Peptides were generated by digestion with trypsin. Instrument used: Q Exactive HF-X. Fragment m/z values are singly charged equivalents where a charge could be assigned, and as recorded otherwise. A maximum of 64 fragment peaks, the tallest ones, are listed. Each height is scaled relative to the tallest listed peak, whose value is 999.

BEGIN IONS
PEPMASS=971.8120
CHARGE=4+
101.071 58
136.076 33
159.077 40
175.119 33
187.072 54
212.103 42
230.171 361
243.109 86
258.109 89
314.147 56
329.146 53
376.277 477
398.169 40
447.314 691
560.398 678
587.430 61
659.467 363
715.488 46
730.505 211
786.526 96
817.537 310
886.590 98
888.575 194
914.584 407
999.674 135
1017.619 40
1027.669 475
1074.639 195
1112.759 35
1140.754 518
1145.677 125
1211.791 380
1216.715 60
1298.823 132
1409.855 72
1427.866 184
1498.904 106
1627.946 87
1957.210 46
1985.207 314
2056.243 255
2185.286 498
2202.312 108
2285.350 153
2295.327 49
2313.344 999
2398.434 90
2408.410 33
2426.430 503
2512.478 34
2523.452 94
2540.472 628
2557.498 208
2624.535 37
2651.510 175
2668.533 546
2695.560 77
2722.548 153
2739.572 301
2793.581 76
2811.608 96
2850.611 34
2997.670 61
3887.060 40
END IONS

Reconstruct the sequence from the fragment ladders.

Precursor m/z 971.8120, charge 4+, neutral mass 3883.219 Da.

y ions in order from the C-terminus, measured from water plus a proton (19.018):
y1 376.277: +357.259 = K(+229.16)
y2 447.314: +71.037 = A
y3 560.398: +113.084 = L/I
y4 659.467: +99.069 = V
y5 730.505: +71.038 = A
y6 817.537: +87.032 = S
y7 888.575: +71.038 = A
y8 1017.619: +129.044 = E
y9 1074.639: +57.020 = G
y10 1145.677: +71.038 = A
y11 1216.715: +71.038 = A
Delta mass, final y ion to intact peptide (MH+): 2667.51 = a gap, left open

b series, N-terminal end first, starting from the mass of a proton (1.007):
b1 587.430: +586.423 = K(+229.16) with the terminal +229.16
b2 715.488: +128.058 = Q
b3 786.526: +71.038 = A
b4 914.584: +128.058 = Q
b5 1027.669: +113.085 = L/I
b6 1140.754: +113.085 = L/I
b7 1211.791: +71.037 = A
b8 1298.823: +87.032 = S
b9 1427.866: +129.043 = E
b10 1498.904: +71.038 = A
b11 1627.946: +129.042 = E
b12 1985.207: +357.261 = K(+229.16)
b13 2056.243: +71.036 = A
b14 2185.286: +129.043 = E
b15 2313.344: +128.058 = Q
b16 2426.430: +113.086 = L/I
b17 2540.472: +114.042 = N
b18 2668.533: +128.061 = Q
b19 2739.572: +71.039 = A

Assigned peptide [TMT6plex]-K[TMT6plex]QAQILASEAEK[TMT6plex]AEQINQAAGEASAVLAK[TMT6plex], theoretical mass 3883.219 Da. The steps do not tell L from I, so the letters chosen there are not shown by the ladders.

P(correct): 99%
Ion assignments:
376.277  y1
447.314  y2
560.398  y3
659.467  y4
730.505  y5
817.537  y6
888.575  y7
1017.619  y8
1074.639  y9
1145.677  y10
1216.715  y11
587.430  b1
715.488  b2
786.526  b3
914.584  b4
1027.669  b5
1140.754  b6
1211.791  b7
1298.823  b8
1427.866  b9
1498.904  b10
1627.946  b11
1985.207  b12
2056.243  b13
2185.286  b14
2313.344  b15
2426.430  b16
2540.472  b17
2668.533  b18
2739.572  b19
1409.855  b9-H2O
2295.327  b15-H2O
2408.410  b16-H2O
2523.452  b17-NH3
2651.510  b18-NH3
2722.548  b19-NH3
2793.581  b20-NH3
2850.611  b21-NH3
886.590  a4
999.674  a5
1112.759  a6
1957.210  a12
2285.350  a15
2398.434  a16
2512.478  a17
159.077  int AS
187.072  int GE
243.109  int NQ
258.109  int EQ
314.147  int NQA
329.146  int AEQ
101.071  immonium Q
230.171  tag ion